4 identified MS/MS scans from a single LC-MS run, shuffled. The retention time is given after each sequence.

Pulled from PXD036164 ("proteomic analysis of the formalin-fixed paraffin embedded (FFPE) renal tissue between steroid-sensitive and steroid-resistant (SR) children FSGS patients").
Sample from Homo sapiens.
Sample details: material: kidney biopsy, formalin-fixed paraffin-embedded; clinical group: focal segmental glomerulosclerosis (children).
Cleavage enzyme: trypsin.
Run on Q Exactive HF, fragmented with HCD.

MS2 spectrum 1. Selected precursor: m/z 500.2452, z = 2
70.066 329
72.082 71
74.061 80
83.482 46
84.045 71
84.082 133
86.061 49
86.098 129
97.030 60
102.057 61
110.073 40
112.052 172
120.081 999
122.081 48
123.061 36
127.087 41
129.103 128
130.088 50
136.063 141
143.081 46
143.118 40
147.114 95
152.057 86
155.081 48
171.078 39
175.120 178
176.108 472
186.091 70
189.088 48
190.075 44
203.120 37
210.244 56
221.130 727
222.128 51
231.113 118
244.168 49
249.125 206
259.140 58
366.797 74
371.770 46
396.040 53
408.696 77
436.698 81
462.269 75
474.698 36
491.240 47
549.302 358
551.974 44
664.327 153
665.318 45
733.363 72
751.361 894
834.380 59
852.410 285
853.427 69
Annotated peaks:
| m/z | ion |
|---|---|
| 72.082 | V immonium |
| 74.061 | T immonium |
| 120.081 | F immonium |
| 171.078 | int. TS-H2O |
| 175.120 | y1 |
| 189.088 | int. TS |
| 221.130 | a2 |
| 231.113 | b2-H2O |
| 249.125 | b2 |
| 259.140 | y2-NH3 |
| 462.269 | y4 |
| 491.240 | p-H2O^2+ |
| 549.302 | y5 |
| 664.327 | y6 |
| 751.361 | y7 |
| 852.410 | y8 |
Interpretation: FTSDSSVTR (confidence 99%)
Elution time: 14.0 minutes

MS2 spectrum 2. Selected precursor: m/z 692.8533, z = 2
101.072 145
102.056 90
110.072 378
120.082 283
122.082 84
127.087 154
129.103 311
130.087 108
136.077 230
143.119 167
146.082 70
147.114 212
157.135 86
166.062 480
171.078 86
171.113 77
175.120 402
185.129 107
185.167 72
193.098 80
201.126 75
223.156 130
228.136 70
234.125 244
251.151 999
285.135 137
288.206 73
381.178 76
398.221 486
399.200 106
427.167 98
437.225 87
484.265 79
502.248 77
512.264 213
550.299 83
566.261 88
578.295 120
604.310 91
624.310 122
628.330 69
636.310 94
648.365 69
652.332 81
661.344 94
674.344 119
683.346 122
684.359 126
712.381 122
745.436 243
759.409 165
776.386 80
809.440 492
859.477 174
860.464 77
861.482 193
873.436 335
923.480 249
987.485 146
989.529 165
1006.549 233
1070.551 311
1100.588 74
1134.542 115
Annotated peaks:
| m/z | ion |
|---|---|
| 110.072 | H immonium |
| 120.082 | F immonium |
| 175.120 | y1 |
| 223.156 | a2 |
| 251.151 | b2 |
| 398.221 | b3 |
| 437.225 | y7^2+ |
| 502.248 | y4-CH4SO |
| 512.264 | b4 |
| 604.310 | y10-CH4SO^2+ |
| 636.310 | y10^2+ |
| 712.381 | y6-CH4SO |
| 776.386 | y6 |
| 809.440 | y7-CH4SO |
| 873.436 | y7 |
| 923.480 | y8-CH4SO |
| 987.485 | y8 |
| 1070.551 | y9-CH4SO |
| 1134.542 | y9 |
Interpretation: IHFNPPLPM(ox)M(ox)R (confidence 99%)
Elution time: 24.7 minutes

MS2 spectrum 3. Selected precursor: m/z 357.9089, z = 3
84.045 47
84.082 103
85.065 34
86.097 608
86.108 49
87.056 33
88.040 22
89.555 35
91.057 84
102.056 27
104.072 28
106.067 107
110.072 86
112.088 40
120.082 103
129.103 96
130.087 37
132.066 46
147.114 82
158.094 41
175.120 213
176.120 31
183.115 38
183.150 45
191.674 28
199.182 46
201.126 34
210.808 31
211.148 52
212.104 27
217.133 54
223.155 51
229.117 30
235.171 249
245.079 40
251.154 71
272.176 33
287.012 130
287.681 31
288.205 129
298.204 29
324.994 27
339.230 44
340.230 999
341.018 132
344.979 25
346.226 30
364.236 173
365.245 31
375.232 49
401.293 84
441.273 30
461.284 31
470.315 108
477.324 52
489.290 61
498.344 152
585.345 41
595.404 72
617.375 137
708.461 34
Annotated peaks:
| m/z | ion |
|---|---|
| 86.097 | L/I immonium |
| 110.072 | H immonium |
| 112.088 | R-NH3 immonium |
| 158.094 | y1-NH3 |
| 175.120 | y1 |
| 199.182 | a2 |
| 288.205 | y2 |
| 298.204 | y5^2+ |
| 346.226 | b3-H2O |
| 364.236 | b3 |
| 401.293 | y3 |
| 477.324 | b4 |
| 498.344 | y4 |
| 595.404 | y5 |
Interpretation: IIHLPPLIR (confidence 99%)
Elution time: 38.3 minutes

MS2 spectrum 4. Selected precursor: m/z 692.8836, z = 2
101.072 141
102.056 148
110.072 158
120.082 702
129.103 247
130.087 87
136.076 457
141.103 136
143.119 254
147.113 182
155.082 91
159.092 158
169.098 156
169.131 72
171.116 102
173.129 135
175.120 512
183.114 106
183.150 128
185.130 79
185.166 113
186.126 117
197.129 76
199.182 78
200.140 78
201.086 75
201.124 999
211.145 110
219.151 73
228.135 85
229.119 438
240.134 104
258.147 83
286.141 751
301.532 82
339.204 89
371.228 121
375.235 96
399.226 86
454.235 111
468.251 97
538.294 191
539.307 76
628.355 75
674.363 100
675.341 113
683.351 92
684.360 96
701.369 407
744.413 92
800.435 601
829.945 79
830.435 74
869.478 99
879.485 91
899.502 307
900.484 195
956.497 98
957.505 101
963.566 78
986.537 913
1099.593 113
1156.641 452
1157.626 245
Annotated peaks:
| m/z | ion |
|---|---|
| 136.076 | Y immonium |
| 175.120 | y1 |
| 201.124 | a2 |
| 229.119 | b2 |
| 258.147 | a3 |
| 286.141 | b3 |
| 371.228 | a4 |
| 375.235 | y3 |
| 399.226 | b4 |
| 468.251 | b5-H2O |
| 538.294 | y4 |
| 683.351 | y5-H2O |
| 684.360 | p-NH3^2+ |
| 701.369 | y5 |
| 800.435 | y6 |
| 899.502 | y7 |
| 986.537 | y8 |
| 1156.641 | y10 |
Interpretation: DIGLSVVYYTVR (confidence 99%)
Elution time: 52.8 minutes